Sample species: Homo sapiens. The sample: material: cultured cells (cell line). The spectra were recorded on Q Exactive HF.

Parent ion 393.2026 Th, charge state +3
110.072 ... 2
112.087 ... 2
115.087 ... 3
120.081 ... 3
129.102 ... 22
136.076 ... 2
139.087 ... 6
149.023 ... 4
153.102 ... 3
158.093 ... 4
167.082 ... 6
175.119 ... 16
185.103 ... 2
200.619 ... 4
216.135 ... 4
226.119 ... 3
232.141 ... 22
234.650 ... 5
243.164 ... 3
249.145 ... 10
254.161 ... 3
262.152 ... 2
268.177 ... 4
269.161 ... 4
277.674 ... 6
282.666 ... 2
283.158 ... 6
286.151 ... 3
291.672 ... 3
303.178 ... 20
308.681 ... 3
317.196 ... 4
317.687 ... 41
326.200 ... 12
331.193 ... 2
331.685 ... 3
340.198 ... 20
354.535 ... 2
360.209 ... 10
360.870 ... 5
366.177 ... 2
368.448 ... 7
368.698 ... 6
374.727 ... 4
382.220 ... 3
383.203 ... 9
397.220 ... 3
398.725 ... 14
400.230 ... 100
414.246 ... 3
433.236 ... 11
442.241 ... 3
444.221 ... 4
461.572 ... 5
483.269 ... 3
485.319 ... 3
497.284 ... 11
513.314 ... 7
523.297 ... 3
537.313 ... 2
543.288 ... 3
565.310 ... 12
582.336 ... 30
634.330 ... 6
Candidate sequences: no reliable match
Measured neutral mass: 1176.586 Da